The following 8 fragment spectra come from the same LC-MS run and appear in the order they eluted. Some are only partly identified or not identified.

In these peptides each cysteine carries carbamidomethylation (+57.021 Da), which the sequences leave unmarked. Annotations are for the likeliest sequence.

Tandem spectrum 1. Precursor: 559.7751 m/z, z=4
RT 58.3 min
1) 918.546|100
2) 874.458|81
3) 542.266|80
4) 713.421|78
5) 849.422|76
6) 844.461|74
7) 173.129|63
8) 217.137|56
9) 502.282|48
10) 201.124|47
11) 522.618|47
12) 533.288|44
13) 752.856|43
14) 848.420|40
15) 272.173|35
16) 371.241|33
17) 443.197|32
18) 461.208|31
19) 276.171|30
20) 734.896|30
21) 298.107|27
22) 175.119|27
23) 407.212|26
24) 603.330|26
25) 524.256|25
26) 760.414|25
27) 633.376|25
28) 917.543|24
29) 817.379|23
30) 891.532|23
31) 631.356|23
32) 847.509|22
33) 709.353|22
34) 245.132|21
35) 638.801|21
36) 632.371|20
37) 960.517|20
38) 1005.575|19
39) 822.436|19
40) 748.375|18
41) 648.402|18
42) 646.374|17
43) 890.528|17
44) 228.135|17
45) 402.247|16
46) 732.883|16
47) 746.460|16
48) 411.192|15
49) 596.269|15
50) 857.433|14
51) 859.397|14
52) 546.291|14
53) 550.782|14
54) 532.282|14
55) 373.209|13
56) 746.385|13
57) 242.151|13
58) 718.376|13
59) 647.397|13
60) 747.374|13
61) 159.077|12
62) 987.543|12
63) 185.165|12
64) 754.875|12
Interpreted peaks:
502.282 → y4
752.856 → b13^2+
272.173 → y2
371.241 → y3
175.119 → y1
603.330 → y5
817.379 → b14^2+
638.801 → b11^2+
859.397 → b15-NH3^2+
Peptide call: SKGENQDFRVDLDETMVPR
Match confidence: 0.90
Residues whose order the peaks leave open: S1-D11, L12-D13

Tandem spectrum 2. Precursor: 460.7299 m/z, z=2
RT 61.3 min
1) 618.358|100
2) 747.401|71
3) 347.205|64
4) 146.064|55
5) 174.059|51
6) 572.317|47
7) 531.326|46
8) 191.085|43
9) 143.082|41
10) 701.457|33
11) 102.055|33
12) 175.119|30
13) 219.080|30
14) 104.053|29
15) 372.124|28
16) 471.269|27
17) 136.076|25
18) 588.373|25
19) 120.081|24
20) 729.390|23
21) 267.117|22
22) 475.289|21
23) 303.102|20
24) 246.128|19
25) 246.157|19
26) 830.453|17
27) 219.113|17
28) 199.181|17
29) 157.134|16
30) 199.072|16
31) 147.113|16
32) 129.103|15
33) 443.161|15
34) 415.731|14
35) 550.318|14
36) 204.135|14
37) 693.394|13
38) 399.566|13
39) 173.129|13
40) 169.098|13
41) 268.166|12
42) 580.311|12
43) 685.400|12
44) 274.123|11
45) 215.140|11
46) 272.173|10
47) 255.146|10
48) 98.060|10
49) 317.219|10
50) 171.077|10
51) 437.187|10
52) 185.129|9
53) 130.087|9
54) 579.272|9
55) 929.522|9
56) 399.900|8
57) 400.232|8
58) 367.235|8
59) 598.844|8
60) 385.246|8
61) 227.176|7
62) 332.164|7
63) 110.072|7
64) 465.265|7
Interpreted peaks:
618.358 → y6
747.401 → y7
347.205 → y3
146.064 → a1
174.059 → b1
102.055 → immonium E
175.119 → y1
104.053 → immonium M
729.390 → y7-H2O
303.102 → b2
246.157 → y2
443.161 → b4-H2O
Peptide call: (ac)-MEGTLTAR
Match confidence: 0.99
Residues whose order the peaks leave open: G3-L5
Another precursor seems to contribute: SMLLSAIGK/2 at m/z 460.27, with y1 147.113, y2 204.135, b2 219.080, y3 317.219, b3 332.164, y5 475.289, y6 588.373, y7 701.457

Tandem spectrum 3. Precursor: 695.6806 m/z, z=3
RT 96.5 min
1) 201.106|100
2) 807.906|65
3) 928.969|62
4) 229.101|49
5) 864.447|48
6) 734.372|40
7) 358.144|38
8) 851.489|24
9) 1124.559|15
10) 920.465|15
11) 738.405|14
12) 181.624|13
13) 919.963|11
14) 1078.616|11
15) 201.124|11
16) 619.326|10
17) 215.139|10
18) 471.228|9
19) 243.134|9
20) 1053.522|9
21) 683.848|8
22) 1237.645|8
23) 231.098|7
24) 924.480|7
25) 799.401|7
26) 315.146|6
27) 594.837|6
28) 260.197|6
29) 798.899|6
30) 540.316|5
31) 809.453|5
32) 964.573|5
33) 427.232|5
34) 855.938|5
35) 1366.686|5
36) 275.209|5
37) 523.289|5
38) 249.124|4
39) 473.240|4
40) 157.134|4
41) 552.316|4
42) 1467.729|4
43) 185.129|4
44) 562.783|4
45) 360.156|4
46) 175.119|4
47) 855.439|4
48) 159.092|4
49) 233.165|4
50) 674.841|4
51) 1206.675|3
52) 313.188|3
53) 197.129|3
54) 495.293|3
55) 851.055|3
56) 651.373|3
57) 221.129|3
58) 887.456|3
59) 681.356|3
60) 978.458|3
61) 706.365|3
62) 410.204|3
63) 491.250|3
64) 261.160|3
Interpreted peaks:
807.906 → y14^2+
864.447 → y15^2+
358.144 → b3
471.228 → b4
799.401 → y14-NH3^2+
798.899 → y14-H2O^2+
855.938 → y15-NH3^2+
175.119 → y1
855.439 → y15-H2O^2+
159.092 → immonium W
Peptide call: NGWILPTVYQGMYNATTR
Match confidence: 0.45
Next best: none of these, 0.55

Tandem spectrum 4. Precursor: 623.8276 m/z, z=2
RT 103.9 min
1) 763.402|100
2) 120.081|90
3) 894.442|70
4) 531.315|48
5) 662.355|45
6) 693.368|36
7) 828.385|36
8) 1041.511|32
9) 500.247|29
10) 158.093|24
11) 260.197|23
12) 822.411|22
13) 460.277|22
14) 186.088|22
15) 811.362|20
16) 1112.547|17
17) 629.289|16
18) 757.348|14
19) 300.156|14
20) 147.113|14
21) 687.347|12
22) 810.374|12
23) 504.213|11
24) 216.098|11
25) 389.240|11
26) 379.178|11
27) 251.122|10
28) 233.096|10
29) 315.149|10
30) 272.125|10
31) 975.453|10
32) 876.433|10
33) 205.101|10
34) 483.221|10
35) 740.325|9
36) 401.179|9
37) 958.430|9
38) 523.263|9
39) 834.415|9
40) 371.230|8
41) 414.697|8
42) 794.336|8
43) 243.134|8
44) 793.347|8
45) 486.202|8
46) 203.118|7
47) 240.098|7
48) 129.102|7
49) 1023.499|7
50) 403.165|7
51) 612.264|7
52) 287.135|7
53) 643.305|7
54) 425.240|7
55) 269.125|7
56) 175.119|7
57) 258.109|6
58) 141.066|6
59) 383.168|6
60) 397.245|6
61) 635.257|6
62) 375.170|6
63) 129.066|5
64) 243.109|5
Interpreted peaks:
120.081 → immonium F
693.368 → y6
158.093 → y1-NH3
822.411 → y7
523.263 → y4
425.240 → b4
175.119 → y1
397.245 → a4
Peptide call: (pyro)-QSILEGLNFSR
Match confidence: 0.90
Residues whose order the peaks leave open: Q1-L4, G6-L7, N8-S10
Another precursor seems to contribute: NATNVEQAFMTMAAEIK/3 at m/z 623.64, with y1 147.113, b2 186.088, y2 260.197, b3 287.135, y3 389.240, b4 401.179, y4 460.277, b5 500.247, y5 531.315, b6 629.289, y6 662.355, b7 757.348, y7 763.402, b8 828.385, y8 894.442, b9 975.453, y9 1041.511, y10 1112.547

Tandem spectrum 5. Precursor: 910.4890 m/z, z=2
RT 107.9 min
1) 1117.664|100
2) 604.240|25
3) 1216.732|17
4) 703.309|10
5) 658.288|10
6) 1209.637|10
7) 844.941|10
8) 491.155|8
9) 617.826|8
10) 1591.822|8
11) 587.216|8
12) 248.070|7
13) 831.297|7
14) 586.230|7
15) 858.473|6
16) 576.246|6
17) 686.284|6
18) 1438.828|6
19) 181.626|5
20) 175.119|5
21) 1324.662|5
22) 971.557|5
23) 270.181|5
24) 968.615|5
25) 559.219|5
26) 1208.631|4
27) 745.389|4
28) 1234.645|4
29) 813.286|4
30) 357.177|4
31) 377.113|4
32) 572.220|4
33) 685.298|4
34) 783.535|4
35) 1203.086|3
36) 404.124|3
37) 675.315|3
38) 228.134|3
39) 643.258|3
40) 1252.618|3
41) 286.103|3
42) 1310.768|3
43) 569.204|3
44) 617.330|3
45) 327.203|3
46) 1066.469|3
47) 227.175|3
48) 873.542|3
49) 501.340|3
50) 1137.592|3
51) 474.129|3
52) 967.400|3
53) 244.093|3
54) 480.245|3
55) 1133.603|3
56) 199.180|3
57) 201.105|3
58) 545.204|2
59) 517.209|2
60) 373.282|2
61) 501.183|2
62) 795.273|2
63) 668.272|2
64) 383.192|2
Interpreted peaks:
1117.664 → y10
604.240 → b5
1216.732 → y11
703.309 → b6
491.155 → b4
587.216 → b5-NH3
248.070 → b2
586.230 → b5-H2O
576.246 → a5
686.284 → b6-NH3
357.177 → internal ENL
377.113 → b3
685.298 → b6-H2O
404.124 → internal CEN
675.315 → a6
228.134 → internal NL
617.330 → internal PFSTAL
327.203 → internal NLV
227.175 → internal LL
873.542 → y8
501.340 → y4
474.129 → b4-NH3
244.093 → internal EN
199.180 → internal LL-CO
517.209 → internal CENL
373.282 → y3
Peptide call: SCENLVPFSTALQLLK
Match confidence: 0.99
Residues whose order the peaks leave open: S1-C2, P7-F8, S9-L12, L14-K16

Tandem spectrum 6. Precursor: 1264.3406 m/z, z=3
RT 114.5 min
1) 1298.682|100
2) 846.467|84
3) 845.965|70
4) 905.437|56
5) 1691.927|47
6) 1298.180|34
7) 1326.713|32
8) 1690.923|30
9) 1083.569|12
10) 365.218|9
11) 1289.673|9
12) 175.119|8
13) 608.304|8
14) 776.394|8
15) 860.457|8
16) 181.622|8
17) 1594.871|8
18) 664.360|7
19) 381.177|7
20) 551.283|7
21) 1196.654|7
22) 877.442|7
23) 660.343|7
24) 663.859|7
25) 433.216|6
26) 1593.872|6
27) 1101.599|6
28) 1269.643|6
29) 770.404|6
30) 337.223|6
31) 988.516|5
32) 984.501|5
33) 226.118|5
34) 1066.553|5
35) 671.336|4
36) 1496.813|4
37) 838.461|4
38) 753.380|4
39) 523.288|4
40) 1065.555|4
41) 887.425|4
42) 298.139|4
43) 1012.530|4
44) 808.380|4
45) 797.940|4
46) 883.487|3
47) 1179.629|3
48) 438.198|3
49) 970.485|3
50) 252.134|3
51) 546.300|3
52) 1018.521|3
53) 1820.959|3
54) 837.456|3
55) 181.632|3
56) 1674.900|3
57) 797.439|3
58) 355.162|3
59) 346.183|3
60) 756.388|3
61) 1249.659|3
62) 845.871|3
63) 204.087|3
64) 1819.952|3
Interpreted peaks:
1298.682 → y26^2+ isotope
846.467 → y16^2+ isotope
845.965 → y16^2+
1691.927 → y16 isotope
1298.180 → y26^2+
1326.713 → y12
1690.923 → y16
1083.569 → b11
365.218 → internal LPPG
1289.673 → y26-NH3^2+
175.119 → y1
860.457 → y8
1594.871 → y15 isotope
664.360 → y12^2+ isotope
381.177 → internal PPGE
551.283 → internal PPGEGL
1196.654 → b12
660.343 → y6
663.859 → y12^2+
433.216 → y4
1593.872 → y15
1101.599 → y10
770.404 → b8
988.516 → y9
226.118 → internal PQ
1066.553 → b11-H2O isotope
1496.813 → y14
753.380 → b8-NH3
1065.555 → b11-H2O
298.139 → internal PAE
1012.530 → b10
797.940 → y15^2+ isotope
883.487 → b9
1179.629 → b12-NH3
438.198 → internal PPGEG
252.134 → internal PPG
546.300 → y5
1820.959 → y17 isotope
837.456 → y16-NH3^2+
797.439 → y15^2+
355.162 → internal GPAE
346.183 → y3
1249.659 → y25^2+
1819.952 → y17
Peptide call: VLDLSGNALEALPPGEGLGPAEPPGLPQLQSLNLSGNR
Match confidence: 0.99
Residues whose order the peaks leave open: V1-A8, P14-A21, G25-L26, P27-Q28, S31-L32, G36-N37

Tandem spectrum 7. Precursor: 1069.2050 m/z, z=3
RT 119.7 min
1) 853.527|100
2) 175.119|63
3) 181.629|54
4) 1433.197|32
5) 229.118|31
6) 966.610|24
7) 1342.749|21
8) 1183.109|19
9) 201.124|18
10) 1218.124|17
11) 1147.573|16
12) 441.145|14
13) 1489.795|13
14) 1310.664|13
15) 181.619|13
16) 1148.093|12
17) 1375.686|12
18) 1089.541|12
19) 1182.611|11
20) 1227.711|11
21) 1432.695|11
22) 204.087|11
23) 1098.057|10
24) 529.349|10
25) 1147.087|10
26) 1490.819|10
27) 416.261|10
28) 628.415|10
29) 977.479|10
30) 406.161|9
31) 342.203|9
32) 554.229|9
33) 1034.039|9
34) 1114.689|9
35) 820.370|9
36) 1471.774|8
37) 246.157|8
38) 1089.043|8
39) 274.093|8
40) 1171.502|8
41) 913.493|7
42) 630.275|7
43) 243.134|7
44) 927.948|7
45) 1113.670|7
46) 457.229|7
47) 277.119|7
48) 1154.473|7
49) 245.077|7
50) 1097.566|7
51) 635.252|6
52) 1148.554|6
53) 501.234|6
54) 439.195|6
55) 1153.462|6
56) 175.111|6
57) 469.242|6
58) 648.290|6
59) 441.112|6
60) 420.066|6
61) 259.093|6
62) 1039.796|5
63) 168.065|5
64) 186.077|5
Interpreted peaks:
1433.197 → y26^2+ isotope
229.118 → b2
1183.109 → y21^2+ isotope
201.124 → a2
1218.124 → y22^2+
1310.664 → y24^2+
1089.541 → y19-NH3^2+ isotope
1182.611 → y21^2+
1432.695 → y26^2+
1147.087 → y20^2+
342.203 → b3
820.370 → y7
1089.043 → y19-NH3^2+
457.229 → b4
Peptide call: DLIDEGQAAVQLVNQLHDVVVENEDLSDK
Match confidence: 0.90
Residues whose order the peaks leave open: D1-L2, G6-Q7, V10-E22, N23-K29
Another precursor seems to contribute: ELFEEFDNFLPGAVIGIAR/2 at m/z 1069.06, with y1 175.119, b2 243.134, y2 246.157, y4 416.261, y5 529.349, y6 628.415, b5 648.290, y9 853.527, y10 966.610, b9 1171.502, y13 1342.749

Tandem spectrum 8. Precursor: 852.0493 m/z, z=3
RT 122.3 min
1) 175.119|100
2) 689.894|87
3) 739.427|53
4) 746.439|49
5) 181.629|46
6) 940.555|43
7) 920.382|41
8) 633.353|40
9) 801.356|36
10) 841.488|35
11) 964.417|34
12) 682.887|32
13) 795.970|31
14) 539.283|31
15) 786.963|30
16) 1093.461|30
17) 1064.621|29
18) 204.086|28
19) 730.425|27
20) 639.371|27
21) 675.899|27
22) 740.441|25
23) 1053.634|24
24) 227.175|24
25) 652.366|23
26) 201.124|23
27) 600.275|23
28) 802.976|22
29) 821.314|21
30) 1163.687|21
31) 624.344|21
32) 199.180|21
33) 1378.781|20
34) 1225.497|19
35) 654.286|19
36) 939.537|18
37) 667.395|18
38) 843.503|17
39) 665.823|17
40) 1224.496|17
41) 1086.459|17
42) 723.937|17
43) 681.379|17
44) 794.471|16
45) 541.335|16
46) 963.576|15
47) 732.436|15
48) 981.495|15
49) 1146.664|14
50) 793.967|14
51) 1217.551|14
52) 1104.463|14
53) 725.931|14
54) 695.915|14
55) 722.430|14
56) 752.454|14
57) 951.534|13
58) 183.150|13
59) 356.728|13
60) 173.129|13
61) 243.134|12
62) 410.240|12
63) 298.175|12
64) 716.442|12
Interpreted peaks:
175.119 → y1
920.382 → b8
801.356 → y6
964.417 → y7
1093.461 → y8
821.314 → b7
1225.497 → y9 isotope
654.286 → y5
1224.496 → y9
1086.459 → b10-H2O
1217.551 → b11
1104.463 → b10
298.175 → internal PSI
Peptide call: CPTDFAEVPSILMEYFSNDYR
Match confidence: 0.99
Residues whose order the peaks leave open: C1-E7, P9-S10, S17-Y20

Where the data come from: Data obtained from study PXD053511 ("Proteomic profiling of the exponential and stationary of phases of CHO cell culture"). The sample originates from Cricetulus griseus. The proteins were cleaved with trypsin. Instrument: Orbitrap Eclipse (fragmentation by HCD).